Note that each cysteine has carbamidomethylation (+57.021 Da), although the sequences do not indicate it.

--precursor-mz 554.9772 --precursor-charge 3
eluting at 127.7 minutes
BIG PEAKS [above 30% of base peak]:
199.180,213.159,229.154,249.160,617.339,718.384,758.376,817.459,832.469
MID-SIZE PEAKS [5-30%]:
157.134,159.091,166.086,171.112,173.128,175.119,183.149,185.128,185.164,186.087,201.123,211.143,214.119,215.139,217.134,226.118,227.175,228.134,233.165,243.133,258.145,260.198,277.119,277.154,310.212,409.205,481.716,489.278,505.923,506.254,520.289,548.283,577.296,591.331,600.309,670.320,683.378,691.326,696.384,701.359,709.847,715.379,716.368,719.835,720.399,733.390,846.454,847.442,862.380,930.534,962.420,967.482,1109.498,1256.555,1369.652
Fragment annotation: y1 +R = 175.119, y4 +NSL = 489.278, y5 +Q = 617.339, y6 +T = 718.384, y7 +V = 817.459, y8 +L = 930.534, b2 +VN = 214.119, b7 = 733.390, y5-NH3 = 600.309, y6-NH3 = 701.359, b7-H2O = 715.379, b7-NH3 = 716.368
Possible peptides:
- VNLTGTFLVTQNSLR - 99%
Mods: none | Molecular formula: C73H123N21O23 | Calculated monoisotopic mass: 1661.9101 Da | Precursor mass error: -0.2 ppm | Matched intensity: 28% | Bonds covered: 7 of 14 | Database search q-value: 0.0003 | Source protein: 3-oxoacyl-[acyl-carrier-protein] reductase FabG (fabG, O67610) | Observed mass: 1661.910 Da | Residues whose order the peaks leave open: V1-N2, L3-F7, N12-L14

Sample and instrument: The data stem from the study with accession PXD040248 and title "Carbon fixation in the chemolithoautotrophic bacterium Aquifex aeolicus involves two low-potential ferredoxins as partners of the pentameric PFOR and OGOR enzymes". Sample source (organism): Aquifex aeolicus. Conditions of this sample: strain: VF5; material: cells; medium: SME mineral medium with thiosulfate under H2/CO2; time: late exponential phase; extract: total protein extract (5% SDS), S-Trap digestion. Peptides were generated by digestion with trypsin. Mass spectrometer Q Exactive, fragmentation HCD.